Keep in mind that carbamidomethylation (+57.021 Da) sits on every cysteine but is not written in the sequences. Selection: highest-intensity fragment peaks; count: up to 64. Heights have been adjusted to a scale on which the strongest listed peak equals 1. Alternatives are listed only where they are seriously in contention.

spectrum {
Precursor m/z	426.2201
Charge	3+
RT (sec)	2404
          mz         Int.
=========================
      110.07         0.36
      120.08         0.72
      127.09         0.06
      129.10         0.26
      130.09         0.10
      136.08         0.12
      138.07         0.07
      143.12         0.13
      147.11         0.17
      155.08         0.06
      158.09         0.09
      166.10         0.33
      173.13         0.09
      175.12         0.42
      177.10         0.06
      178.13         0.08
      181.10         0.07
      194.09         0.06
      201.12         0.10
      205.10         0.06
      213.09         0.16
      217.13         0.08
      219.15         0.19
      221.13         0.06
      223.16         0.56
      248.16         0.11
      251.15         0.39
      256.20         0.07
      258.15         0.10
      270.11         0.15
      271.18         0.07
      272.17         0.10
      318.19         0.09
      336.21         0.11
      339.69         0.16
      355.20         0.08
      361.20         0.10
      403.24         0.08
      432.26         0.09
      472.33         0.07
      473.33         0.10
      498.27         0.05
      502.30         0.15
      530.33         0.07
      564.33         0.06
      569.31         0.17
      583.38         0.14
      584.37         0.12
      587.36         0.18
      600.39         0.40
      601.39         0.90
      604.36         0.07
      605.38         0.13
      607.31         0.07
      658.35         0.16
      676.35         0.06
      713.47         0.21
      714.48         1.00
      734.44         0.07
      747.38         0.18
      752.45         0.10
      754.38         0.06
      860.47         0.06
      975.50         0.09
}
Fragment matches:
* 147.11 = y1+
* 530.33 = y5+
* 587.36 = y6+
* 747.38 = y7+
* 860.47 = y8+
* 975.50 = y9+
* 205.10 = b2+
* 129.10 = y1-H2O+
* 130.09 = y1-NH3+
* 177.10 = a2+
* 120.08 = imm F
Rank 1: FGPDICGPGTKK
Est. probability: 0.98
PTMs: only the fixed ones; Formula: C56H89N15O17S; Error: +8.1 ppm; Bond coverage: 7 of 11; Order not fixed by the main ion series: F1-G2, P8-K11

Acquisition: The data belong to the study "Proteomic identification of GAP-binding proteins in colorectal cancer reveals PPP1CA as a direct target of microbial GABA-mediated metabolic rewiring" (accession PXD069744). The sample was obtained from Homo sapiens. The sample: strain: RKO; material: cell lysate; health: colorectal cancer; treatment: glyceraldehyde 3-phosphate. Proteins were digested with trypsin. Precursors were fragmented using HCD; instrument: Orbitrap Fusion Lumos.